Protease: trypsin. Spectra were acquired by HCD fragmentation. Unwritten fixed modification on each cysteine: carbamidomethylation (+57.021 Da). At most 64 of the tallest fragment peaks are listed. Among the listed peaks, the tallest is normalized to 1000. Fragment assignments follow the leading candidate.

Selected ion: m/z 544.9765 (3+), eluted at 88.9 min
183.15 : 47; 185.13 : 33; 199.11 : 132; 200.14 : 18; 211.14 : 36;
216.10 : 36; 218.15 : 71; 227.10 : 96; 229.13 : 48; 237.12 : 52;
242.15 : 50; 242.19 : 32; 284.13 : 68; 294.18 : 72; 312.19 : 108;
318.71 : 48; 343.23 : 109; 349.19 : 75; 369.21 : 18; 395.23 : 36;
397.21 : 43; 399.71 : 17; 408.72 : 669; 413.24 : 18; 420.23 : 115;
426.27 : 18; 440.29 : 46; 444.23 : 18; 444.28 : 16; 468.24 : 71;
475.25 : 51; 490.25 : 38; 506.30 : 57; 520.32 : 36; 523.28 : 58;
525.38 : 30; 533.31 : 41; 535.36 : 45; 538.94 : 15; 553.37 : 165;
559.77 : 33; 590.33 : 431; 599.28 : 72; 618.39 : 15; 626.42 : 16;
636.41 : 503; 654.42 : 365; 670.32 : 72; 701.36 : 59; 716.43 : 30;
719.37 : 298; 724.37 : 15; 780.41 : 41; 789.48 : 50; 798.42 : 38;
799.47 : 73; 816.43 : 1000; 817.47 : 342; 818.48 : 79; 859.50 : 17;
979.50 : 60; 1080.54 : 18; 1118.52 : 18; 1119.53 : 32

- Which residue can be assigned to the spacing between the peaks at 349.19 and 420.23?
  It works out to 71.04, which fits alanine (A) (residue mass 71.04).

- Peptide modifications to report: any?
  Yes. The peptide carries the following: deamidation on Q9.

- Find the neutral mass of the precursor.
  It is 1631.908 Da, since (m/z − 1.00728) × 3 gives that value.

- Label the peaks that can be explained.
  * 218.15 = y(2) +AK
* 349.19 = y(3) +M
* 420.23 = y(4) +A
* 533.31 = y(5) +L
* 590.33 = y(6) +G
* 719.37 = y(7) +Q[+0.9840]
* 816.43 = y(8) +P
* 408.72 = y(8)^2
* 979.50 = y(9) +Y
* 490.25 = y(9)^2
* 1080.54 = y(10) +T
* 242.19 = b(2) +KL
* 343.23 = b(3) +T
* 440.29 = b(4) +P
* 553.37 = b(5) +I
* 654.42 = b(6) +T
* 200.14 = y(2)-18
* 535.36 = b(5)-18
* 636.41 = b(6)-18
* 318.71 = b(6)-18^2
* 799.47 = b(7)-18
* 525.38 = a(5)
* 626.42 = a(6)
* 183.15 = int PI-28
* 185.13 = int LA
* 199.11 = int TP
* 211.14 = int PI
* 227.10 = int PQ[+0.9840]
* 242.15 = int GLA
* 284.13 = int PQ[+0.9840]G
* 294.18 = int LTP-18
* 312.19 = int LTP
* 397.21 = int PQ[+0.9840]GL
* 413.24 = int TPIT
* 468.24 = int PQ[+0.9840]GLA
* 475.25 = int PITY
* 599.28 = int PQ[+0.9840]GLAM

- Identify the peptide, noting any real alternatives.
  KLTPITYPQ[+0.9840]GLAMAK - very strong, 99%

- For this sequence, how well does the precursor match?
  By calculation the m/z is 544.9725, which means an error of +7.3 ppm.

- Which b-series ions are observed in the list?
  b2, b3, b4, b5 and b6.

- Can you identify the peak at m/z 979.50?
  m/z 979.50 is assigned as y(9), that is, the last 9 residues (YPQGLAMAK), charge 1+.